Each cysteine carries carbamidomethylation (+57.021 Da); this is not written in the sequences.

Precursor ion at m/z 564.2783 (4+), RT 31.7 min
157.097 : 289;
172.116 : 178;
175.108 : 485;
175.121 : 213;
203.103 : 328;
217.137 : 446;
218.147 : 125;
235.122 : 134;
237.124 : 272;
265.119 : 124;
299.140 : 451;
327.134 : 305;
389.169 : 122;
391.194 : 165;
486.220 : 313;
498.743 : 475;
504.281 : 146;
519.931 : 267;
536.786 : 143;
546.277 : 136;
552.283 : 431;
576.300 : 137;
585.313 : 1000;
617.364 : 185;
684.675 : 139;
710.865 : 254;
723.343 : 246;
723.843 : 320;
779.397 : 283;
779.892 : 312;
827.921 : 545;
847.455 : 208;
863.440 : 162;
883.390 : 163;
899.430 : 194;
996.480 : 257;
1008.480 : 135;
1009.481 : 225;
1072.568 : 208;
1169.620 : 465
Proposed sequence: no confident match

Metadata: The sample was taken from Burkholderia sp. H5.7(2011). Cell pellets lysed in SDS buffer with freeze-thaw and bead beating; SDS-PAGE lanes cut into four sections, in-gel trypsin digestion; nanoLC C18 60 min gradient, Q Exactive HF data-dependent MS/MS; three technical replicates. Sample details: strain: SRS-46; genome: SAMN08567954; material: cells; treatment: untreated (no uranium); dose: 0 µM uranium; time: 1 day; medium: 4 M medium with 0.04% yeast extract. Proteolysis was carried out with trypsin.